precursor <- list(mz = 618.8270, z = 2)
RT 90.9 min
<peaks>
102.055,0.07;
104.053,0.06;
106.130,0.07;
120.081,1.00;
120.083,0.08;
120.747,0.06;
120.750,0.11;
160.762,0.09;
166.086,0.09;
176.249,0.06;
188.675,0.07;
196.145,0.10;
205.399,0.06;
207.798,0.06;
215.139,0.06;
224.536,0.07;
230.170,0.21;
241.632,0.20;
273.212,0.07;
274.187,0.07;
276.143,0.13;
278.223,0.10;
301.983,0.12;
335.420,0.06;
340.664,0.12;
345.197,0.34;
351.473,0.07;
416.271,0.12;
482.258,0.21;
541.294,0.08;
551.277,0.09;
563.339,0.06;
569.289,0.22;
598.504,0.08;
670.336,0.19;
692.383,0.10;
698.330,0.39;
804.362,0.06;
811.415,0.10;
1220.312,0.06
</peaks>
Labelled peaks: 166.086 [y1 +F], 345.197 [b1 +(tmt)-D], 482.258 [b2 +H], 569.289 [b3 +S], 698.330 [b4 +E], 811.415 [b5 +L], 551.277 [b3-18], 340.664 [b4-18^2], 541.294 [a3], 670.336 [a4], 102.055 [Imm-E], 120.081 [Imm-F], 230.170 [cleaved tag]
Top candidate: (tmt)-DHSELLFF
Assignment confidence: firm, 99%
Modified residues: a TMT 6/10/11-plex tag on the N-terminus | Monoisotopic mass: 1235.6389 Da | Backbone bonds with an ion: 6 of 7 | Stretches of unproven order: L6-F7

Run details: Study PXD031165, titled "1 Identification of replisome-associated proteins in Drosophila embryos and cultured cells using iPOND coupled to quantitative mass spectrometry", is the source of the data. Sample organism: Drosophila melanogaster. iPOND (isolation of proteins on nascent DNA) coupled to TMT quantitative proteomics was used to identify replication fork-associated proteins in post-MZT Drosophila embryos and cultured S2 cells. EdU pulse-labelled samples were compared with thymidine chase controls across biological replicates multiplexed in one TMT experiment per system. Peptides were generated by digestion with trypsin. Fragment ions were generated by HCD.